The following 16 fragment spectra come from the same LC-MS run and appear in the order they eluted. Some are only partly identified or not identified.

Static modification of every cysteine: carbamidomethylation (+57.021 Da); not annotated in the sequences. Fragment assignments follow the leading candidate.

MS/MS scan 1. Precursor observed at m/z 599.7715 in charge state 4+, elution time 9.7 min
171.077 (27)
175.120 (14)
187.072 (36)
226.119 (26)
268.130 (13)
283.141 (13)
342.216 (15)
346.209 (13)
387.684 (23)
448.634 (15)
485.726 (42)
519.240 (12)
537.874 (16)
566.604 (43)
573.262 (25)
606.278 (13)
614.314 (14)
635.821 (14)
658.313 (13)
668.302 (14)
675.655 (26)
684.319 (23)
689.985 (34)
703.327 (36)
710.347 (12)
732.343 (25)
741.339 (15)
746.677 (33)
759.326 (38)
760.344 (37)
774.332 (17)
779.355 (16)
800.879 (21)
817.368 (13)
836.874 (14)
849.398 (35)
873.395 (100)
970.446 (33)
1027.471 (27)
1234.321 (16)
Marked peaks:
- y9, 873.40
- y10²⁺, 485.73
- b8, 759.33
- y8, 760.34
- b2, 187.07
- y7, 703.33
- y10, 970.45
- y11, 1027.47
- int(P[Oxidation]G), 171.08
- int(PQ), 226.12
- b6, 573.26
- int(GPP[Oxidation]), 268.13
- int(GPQ), 283.14
- y6, 606.28
- y5, 519.24
Possible identities:
  GESGNKGEP[Oxidation]GSAGPQGPP[Oxidation]GPSGEEGK (prob. 0.35)

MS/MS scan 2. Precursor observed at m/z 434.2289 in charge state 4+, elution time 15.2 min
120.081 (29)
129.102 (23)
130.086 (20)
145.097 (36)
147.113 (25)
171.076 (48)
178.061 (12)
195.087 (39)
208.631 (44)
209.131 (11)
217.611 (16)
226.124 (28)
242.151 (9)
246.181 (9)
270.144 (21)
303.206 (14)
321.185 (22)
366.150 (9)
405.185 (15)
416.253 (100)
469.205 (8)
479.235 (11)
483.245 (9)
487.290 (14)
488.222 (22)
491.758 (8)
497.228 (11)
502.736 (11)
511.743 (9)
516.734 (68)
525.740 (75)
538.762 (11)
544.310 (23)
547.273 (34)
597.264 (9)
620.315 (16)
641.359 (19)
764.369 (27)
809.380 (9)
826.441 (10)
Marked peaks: no assignments
Possible identities: not identified

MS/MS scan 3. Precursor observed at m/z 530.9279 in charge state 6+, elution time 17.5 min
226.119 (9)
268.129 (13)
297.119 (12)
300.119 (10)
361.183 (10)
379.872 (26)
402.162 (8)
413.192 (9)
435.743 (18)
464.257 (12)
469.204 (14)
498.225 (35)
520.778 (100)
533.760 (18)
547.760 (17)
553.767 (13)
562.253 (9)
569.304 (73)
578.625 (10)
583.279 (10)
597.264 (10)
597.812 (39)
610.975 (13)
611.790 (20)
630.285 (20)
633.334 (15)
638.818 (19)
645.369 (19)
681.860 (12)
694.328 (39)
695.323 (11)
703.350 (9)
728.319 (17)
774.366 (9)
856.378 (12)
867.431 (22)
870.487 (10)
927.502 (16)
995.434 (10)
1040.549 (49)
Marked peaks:
- y10²⁺, 520.78
- y11²⁺, 569.30
- y10, 1040.55
- y12²⁺, 597.81
- y11³⁺, 379.87
- y19²⁺, 867.43
- b14²⁺, 611.79
- y6, 645.37
- y8²⁺, 435.74
- y9, 927.50
- y13²⁺, 633.33
- int(PP[Oxidation]GGSG), 469.20
- int(GPP[Oxidation]), 268.13
- y20³⁺, 610.98
- y14²⁺, 681.86
- y9²⁺, 464.26
- b10, 856.38
- y19³⁺, 578.63
- int(P[Oxidation]GE), 300.12
- y3, 361.18
- y8, 870.49
- int(PQ), 226.12
- b13²⁺, 562.25
Possible identities:
  GAP[Oxidation]GEKGEGGPP[Oxidation]GVAGPP[Oxidation]GGSGPAGPP[Oxidation]GPQGVKGER (prob. 0.30)

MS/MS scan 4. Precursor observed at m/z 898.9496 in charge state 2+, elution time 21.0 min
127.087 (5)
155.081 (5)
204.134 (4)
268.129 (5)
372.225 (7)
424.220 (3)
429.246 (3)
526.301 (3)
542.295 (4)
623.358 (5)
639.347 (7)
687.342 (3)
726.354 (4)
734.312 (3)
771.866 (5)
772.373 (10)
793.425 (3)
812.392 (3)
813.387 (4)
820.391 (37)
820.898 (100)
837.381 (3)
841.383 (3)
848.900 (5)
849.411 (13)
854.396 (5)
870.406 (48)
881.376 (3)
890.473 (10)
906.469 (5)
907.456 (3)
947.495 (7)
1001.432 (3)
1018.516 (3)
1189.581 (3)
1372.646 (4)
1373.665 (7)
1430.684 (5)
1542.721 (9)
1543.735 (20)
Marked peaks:
- y19²⁺, 820.90
- y18, 1543.74
- y20²⁺, 849.41
- y18²⁺, 772.37
- y10, 890.47
- y11, 947.50
- y7, 639.35
- y4, 372.23
- y16, 1373.67
- int(GPP[Oxidation]), 268.13
- y17, 1430.68
- int(GP-CO), 127.09
- int(GP), 155.08
- y2, 204.13
- y6, 542.30
- y9, 793.43
- y12, 1018.52
- y14, 1189.58
- y19-NH3²⁺, 812.39
- b5, 424.22
- y16²⁺, 687.34
- y5, 429.25
Possible identities:
  VGPP[Oxidation]GPSGNAGPPGPP[Oxidation]GPAGK (prob. 0.55)
  VGPP[Oxidation]GPSGNAGPP[Oxidation]GPPGPAGK (prob. 0.15)

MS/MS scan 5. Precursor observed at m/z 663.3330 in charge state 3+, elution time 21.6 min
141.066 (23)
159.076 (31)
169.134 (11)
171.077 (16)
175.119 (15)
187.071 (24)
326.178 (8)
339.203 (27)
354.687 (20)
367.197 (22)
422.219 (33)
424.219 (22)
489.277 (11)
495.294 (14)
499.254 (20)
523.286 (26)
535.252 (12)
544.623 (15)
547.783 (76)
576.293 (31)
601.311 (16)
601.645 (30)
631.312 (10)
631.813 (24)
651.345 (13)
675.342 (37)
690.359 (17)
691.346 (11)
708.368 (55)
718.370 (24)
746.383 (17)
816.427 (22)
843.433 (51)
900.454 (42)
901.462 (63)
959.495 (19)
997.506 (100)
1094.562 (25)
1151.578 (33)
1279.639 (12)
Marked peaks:
- y10, 997.51
- y11²⁺, 547.78
- y19²⁺, 901.46
- y8, 843.43
- y9, 900.45
- y6, 675.34
- y12, 1151.58
- y8²⁺, 422.22
- a2, 159.08
- y12²⁺, 576.29
- y19³⁺ iso1, 601.65
- int(P[Oxidation]GPVGV), 523.29
- y11, 1094.56
- y13-NH3²⁺, 631.81
- b2, 187.07
- y15²⁺, 718.37
- int(P[Oxidation]GPVG), 424.22
- int(P[Oxidation]GPV), 367.20
- y17²⁺, 816.43
- y10²⁺, 499.25
- y7, 746.38
- y19³⁺, 601.31
- int(P[Oxidation]G), 171.08
- y1, 175.12
- y13, 1279.64
- b6-H2O, 535.25
- y4, 489.28
- b8-H2O, 691.35
- y13-H2O²⁺, 631.31
Possible identities:
  GEP[Oxidation]GPVGVQGPPGPAGEEGKR (prob. 0.75)

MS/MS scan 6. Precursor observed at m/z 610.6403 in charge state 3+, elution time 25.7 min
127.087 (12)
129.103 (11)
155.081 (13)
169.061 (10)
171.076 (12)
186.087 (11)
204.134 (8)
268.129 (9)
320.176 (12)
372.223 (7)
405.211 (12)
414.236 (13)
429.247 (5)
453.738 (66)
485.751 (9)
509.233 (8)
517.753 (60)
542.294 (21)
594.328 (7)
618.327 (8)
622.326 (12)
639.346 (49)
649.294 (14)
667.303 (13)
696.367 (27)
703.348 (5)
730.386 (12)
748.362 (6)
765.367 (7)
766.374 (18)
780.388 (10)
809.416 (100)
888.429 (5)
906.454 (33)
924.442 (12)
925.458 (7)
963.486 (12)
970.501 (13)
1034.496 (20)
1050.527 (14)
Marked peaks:
- y9, 809.42
- y10²⁺, 453.74
- y7, 639.35
- y8, 696.37
- y6, 542.29
- b8-H2O, 649.29
- y12, 1050.53
- int(GP), 155.08
- b8, 667.30
- y9²⁺, 405.21
- int(P[Oxidation]G), 171.08
- y7²⁺, 320.18
- y11, 963.49
- b11, 924.44
- int(GP-CO), 127.09
- y7-NH3, 622.33
- y1-H2O, 129.10
- b9, 780.39
- int(GPP[Oxidation]), 268.13
- y2, 204.13
- int(PP[Oxidation]GPSG), 509.23
- y4, 372.22
- y5, 429.25
Possible identities:
  TGPP[Oxidation]GPSGISGPP[Oxidation]GPP[Oxidation]GPAGK (prob. 0.60)

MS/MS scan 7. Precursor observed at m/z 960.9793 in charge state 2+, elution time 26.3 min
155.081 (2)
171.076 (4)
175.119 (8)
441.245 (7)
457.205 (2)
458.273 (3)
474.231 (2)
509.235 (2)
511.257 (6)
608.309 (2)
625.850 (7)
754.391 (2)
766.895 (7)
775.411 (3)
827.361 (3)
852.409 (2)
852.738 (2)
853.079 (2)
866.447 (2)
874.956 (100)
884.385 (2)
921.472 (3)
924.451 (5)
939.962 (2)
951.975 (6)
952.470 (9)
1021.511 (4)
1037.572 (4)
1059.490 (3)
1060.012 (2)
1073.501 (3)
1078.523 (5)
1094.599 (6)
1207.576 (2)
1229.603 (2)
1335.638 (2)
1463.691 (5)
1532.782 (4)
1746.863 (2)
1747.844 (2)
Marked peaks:
- y19²⁺, 874.96
- precursor-NH3²⁺, 952.47
- y1, 175.12
- y13²⁺, 625.85
- y4-NH3, 441.25
- y16-NH3²⁺, 766.90
- y12, 1094.60
- precursor-H2O²⁺, 951.98
- b17, 1463.69
- int(P[Oxidation]G), 171.08
- y11, 1037.57
- y16-NH3, 1532.78
- b9, 827.36
- y4, 458.27
- y16²⁺, 775.41
- b20, 1746.86
- b15, 1335.64
- int(GP), 155.08
- y19-NH3²⁺, 866.45
- b10, 884.39
Possible identities:
  GDAGAP[Oxidation]GERGPP[Oxidation]GLAGAP[Oxidation]GLR (prob. 0.35)

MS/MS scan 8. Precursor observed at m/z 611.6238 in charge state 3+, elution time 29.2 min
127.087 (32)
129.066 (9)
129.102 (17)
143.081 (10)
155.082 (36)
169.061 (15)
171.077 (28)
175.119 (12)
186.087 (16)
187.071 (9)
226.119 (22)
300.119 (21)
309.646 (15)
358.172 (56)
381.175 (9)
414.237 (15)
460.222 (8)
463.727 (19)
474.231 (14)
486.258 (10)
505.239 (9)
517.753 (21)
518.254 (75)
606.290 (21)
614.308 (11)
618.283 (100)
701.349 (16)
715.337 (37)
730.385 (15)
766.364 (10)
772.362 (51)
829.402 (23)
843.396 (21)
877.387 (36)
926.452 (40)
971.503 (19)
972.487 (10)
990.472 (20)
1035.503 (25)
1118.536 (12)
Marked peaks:
- y6, 618.28
- y7²⁺, 358.17
- y8, 772.36
- y7, 715.34
- b10, 877.39
- b2, 155.08
- a2, 127.09
- int(P[Oxidation]G), 171.08
- int(AGP), 226.12
- y9, 843.40
- int(P[Oxidation]GE), 300.12
- b11, 990.47
- y6²⁺, 309.65
- int(GE-H2O), 169.06
- y1, 175.12
- b13, 1118.54
- int(P[Oxidation]G-CO), 143.08
- y5, 505.24
- int(AG), 129.07
- int(GE), 187.07
Possible identities:
  GPP[Oxidation]GPMGPP[Oxidation]GLAGPP[Oxidation]GESGR (prob. 0.25)

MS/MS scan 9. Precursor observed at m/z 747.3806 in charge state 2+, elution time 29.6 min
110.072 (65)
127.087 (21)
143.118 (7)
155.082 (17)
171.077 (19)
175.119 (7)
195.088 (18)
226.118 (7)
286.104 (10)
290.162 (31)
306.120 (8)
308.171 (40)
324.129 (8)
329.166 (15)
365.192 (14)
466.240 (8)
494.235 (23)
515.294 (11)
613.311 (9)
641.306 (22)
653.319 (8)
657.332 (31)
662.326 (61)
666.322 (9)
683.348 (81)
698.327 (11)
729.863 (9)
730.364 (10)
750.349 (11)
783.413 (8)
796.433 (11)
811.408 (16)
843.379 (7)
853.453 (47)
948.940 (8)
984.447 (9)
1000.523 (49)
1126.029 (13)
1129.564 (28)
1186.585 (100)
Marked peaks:
- y12, 1186.59
- y7, 683.35
- imm H, 110.07
- y13²⁺, 662.33
- y10, 1000.52
- y9, 853.45
- b3, 308.17
- b3-H2O, 290.16
- y11, 1129.56
- b5, 494.24
- b6, 641.31
- int(GP-CO), 127.09
- int(P[Oxidation]G), 171.08
- int(HG), 195.09
- int(GP), 155.08
- b8, 811.41
- b4, 365.19
- b7, 698.33
- y8, 796.43
- a6, 613.31
- y7-NH3, 666.32
- a8, 783.41
- int(HGE), 324.13
- y13-H2O²⁺, 653.32
- a5, 466.24
- int(HGE-H2O), 306.12
- a2, 143.12
- int(GPA), 226.12
- y1, 175.12
Possible identities:
  GLHGEFGLP[Oxidation]GPAGP[Oxidation]R (prob. 0.35)
  GLHGEFGLP[Oxidation]GP[Oxidation]AGPR (prob. 0.35)

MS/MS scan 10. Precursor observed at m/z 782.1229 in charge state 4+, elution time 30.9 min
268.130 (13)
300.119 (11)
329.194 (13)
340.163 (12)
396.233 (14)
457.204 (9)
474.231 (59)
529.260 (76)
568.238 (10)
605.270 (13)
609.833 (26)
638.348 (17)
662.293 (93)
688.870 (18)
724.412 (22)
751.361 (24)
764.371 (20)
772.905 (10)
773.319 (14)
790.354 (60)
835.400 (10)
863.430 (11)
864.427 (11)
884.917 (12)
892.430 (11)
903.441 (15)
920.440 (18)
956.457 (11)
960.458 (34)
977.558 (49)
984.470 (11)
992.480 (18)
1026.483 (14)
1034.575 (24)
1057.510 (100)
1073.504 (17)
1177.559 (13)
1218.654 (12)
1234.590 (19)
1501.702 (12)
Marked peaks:
- y10, 1057.51
- y6, 662.29
- y10²⁺, 529.26
- y7, 790.35
- y4, 474.23
- y9, 960.46
- b19²⁺, 751.36
- y16²⁺, 764.37
- b16, 1234.59
- b23²⁺, 920.44
- y8, 903.44
- y7-NH3, 773.32
- b26-NH3²⁺, 1026.48
- int(GPP[Oxidation]), 268.13
- b15, 1177.56
- y5, 605.27
- b22²⁺, 884.92
- b5, 340.16
- b19, 1501.70
- int(P[Oxidation]GE), 300.12
- b25²⁺, 984.47
- y4-NH3, 457.20
Possible identities:
  GGAGPP[Oxidation]GPEGGKGAAGPP[Oxidation]GPP[Oxidation]GAAGTPGLQGMP[Oxidation]GER (prob. 0.30)

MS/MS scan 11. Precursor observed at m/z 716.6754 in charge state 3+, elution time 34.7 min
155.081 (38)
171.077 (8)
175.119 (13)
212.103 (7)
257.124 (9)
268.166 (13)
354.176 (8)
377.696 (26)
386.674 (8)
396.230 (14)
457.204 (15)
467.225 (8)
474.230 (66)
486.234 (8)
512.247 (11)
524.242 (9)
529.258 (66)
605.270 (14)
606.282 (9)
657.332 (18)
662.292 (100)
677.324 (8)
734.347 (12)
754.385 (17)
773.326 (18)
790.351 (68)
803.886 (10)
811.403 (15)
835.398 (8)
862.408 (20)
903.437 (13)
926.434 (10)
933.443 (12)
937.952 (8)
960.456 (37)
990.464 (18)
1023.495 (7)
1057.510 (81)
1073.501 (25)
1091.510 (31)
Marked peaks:
- y6, 662.29
- y10, 1057.51
- y7, 790.35
- y10²⁺, 529.26
- y4, 474.23
- int(GP), 155.08
- y9, 960.46
- b14, 1091.51
- b14-H2O, 1073.50
- b11, 862.41
- y7-NH3, 773.33
- b13, 990.46
- y4-NH3, 457.20
- y5, 605.27
- int(PGL), 268.17
- y1, 175.12
- y8, 903.44
- b9, 734.35
- b12, 933.44
- y17-H2O²⁺, 803.89
- b4, 257.12
- b7, 524.24
- int(P[Oxidation]G), 171.08
- b6, 467.23
- y7-H2O²⁺, 386.67
- b5, 354.18
Possible identities:
  GAAGPP[Oxidation]GPP[Oxidation]GAAGTPGLQGMP[Oxidation]GER (prob. 0.65)

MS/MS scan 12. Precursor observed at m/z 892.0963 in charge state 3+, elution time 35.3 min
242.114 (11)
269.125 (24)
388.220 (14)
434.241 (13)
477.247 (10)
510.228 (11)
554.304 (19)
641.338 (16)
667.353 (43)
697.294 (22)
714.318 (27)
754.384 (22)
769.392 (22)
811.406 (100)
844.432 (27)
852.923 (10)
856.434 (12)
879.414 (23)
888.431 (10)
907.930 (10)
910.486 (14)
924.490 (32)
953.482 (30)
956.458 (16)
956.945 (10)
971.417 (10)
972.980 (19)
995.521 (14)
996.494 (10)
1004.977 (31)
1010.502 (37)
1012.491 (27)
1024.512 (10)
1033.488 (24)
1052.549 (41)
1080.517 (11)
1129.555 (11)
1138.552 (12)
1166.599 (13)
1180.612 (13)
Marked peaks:
- y9, 811.41
- y7, 667.35
- y12, 1052.55
- y10, 924.49
- b8, 714.32
- int(GNP), 269.13
- y8, 754.38
- b8-NH3, 697.29
- y6, 554.30
- y11, 995.52
- y13, 1180.61
- int(P[Oxidation]GNPGA), 510.23
- int(GAP[Oxidation]), 242.11
- b11, 971.42
Possible identities:
  GFP[Oxidation]GNPGAP[Oxidation]GSP[Oxidation]GPAGQQGAIGSP[Oxidation]GPAGPR (prob. 0.15)
  GFPGNP[Oxidation]GAP[Oxidation]GSP[Oxidation]GPAGQQGAIGSP[Oxidation]GPAGPR (prob. 0.15)

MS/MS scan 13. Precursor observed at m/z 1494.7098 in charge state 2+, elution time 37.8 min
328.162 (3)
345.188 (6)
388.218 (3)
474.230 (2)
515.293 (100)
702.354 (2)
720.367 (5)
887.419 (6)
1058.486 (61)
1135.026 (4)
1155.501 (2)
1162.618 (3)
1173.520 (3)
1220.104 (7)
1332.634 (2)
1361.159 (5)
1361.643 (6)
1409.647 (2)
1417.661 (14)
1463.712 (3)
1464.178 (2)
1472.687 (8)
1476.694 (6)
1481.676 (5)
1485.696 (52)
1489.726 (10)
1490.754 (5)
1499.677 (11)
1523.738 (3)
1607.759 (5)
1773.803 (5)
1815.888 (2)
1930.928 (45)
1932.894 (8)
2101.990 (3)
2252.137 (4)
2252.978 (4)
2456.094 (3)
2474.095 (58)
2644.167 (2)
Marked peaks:
- y5, 515.29
- y11, 1058.49
- b27, 2474.10
- precursor-H2O²⁺, 1485.70
- b21, 1930.93
- y30²⁺, 1417.66
- y15, 1499.68
- b17, 1489.73
- y3, 345.19
- y9, 887.42
- y15-H2O, 1481.68
- b8, 720.37
- y24²⁺, 1135.03
- y12, 1173.52
- b23, 2101.99
- y3-NH3, 328.16
- b27-H2O, 2456.09
- b8-H2O, 702.35
- y28²⁺, 1332.63
- b20, 1815.89
- y12-H2O, 1155.50
Possible identities:
  GPP[Oxidation]GPQGLP[Oxidation]GLAGTAGEP[Oxidation]GRDGNP[Oxidation]GSDGLP[Oxidation]GR (prob. 0.40)

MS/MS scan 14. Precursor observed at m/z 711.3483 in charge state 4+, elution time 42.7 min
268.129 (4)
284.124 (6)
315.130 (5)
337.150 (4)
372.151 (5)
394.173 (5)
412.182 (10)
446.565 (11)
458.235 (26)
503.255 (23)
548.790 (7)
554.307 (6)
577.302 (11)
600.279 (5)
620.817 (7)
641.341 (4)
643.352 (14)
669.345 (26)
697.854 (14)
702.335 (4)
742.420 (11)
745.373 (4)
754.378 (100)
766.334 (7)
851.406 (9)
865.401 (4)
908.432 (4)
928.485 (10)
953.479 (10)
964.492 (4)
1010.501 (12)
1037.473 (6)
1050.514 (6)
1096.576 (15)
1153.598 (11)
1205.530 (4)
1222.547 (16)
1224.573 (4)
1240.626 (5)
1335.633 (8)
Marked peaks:
- y16²⁺, 754.38
- y4, 458.24
- y14²⁺, 669.35
- y16³⁺, 503.26
- b13, 1222.55
- y11, 1096.58
- y6, 643.35
- y15²⁺, 697.85
- y14³⁺, 446.57
- y7, 742.42
- y12, 1153.60
- y12²⁺, 577.30
- y9, 928.49
- int(EQGP), 412.18
- b14, 1335.63
- y11²⁺, 548.79
- y13²⁺, 620.82
- b11, 1037.47
- int(PGE), 284.12
- b3, 315.13
- int(PP[Oxidation]GFQG), 600.28
- b4, 372.15
- y13, 1240.63
- b13-NH3, 1205.53
- int(GPP[Oxidation]), 268.13
- y16-H2O²⁺, 745.37
Possible identities:
  GEQGPPGPP[Oxidation]GFQGLP[Oxidation]GPSGPAGEVGKPGER (prob. 0.20)
  GEQGPP[Oxidation]GPPGFQGLP[Oxidation]GPSGPAGEVGKPGER (prob. 0.20)

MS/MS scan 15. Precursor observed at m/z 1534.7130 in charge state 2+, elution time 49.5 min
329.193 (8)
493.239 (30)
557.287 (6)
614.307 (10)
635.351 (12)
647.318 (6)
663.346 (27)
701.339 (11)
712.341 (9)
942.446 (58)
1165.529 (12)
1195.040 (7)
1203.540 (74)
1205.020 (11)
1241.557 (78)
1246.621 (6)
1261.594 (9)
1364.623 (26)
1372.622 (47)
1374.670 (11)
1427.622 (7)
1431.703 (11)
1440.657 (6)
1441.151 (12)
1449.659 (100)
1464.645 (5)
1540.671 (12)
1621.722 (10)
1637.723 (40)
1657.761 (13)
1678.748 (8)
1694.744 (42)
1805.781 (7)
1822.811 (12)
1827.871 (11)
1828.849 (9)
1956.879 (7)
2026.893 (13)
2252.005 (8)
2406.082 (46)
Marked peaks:
- y31²⁺, 1449.66
- y13, 1241.56
- y25²⁺, 1203.54
- y10, 942.45
- y25, 2406.08
- y18, 1694.74
- y17, 1637.72
- int(P[Oxidation]GPPGA), 493.24
- b8, 663.35
- y29²⁺, 1364.62
- y21, 2026.89
- y16, 1540.67
- a8, 635.35
- y19, 1822.81
- y31-NH3²⁺, 1441.15
- b16, 1431.70
- y7, 701.34
- b15, 1374.67
- b20, 1827.87
- y6, 614.31
- y3, 329.19
- y23, 2252.01
- y25-NH3²⁺, 1195.04
- y15, 1427.62
- y19-NH3, 1805.78
- y5, 557.29
- b14, 1246.62
- y31-H2O²⁺, 1440.66
Possible identities:
  GLP[Oxidation]GPPGAPGPQGFQGPP[Oxidation]GEP[Oxidation]GEP[Oxidation]GASGPMGPR (prob. 0.40)
  GLPGPP[Oxidation]GAPGPQGFQGPP[Oxidation]GEP[Oxidation]GEP[Oxidation]GASGPMGPR (prob. 0.35)

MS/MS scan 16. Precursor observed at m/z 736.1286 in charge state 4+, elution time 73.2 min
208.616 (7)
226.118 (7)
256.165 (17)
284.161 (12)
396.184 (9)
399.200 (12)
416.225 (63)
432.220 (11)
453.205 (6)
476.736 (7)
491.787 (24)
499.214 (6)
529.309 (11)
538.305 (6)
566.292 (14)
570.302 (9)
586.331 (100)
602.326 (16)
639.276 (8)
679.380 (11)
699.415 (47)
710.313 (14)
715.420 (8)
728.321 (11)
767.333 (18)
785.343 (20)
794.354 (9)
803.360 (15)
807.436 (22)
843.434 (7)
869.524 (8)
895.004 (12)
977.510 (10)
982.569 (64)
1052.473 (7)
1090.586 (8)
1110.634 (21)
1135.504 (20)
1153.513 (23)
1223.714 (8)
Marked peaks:
- y6, 586.33
- y10, 982.57
- y4, 416.23
- y7, 699.42
- y10²⁺, 491.79
- b14, 1153.51
- y12, 1110.63
- b10, 785.34
- b14-H2O, 1135.50
- b10-H2O, 767.33
- b9-H2O, 710.31
- int(P[Oxidation]GPQGL), 566.29
- y4-NH3, 399.20
- int(P[Oxidation]GI), 284.16
- y19²⁺, 895.00
- b9, 728.32
- y5, 529.31
- y9, 869.52
- b8-H2O, 639.28
- y13, 1223.71
- b13, 1052.47
- y4²⁺, 208.62
- int(PQ), 226.12
- b6, 499.21
Possible identities:
  GPSGEAGTAGPP[Oxidation]GTP[Oxidation]GPQGLLGAP[Oxidation]GILGLPGSR (prob. 0.35)

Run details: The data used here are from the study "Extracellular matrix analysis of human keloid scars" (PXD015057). Sample origin: Homo sapiens. The sample: material: dermis (de-epithelialized skin); extract: 4 M guanidine hydrochloride (integral ECM fraction). Protease used: trypsin. Source instrument: Q Exactive.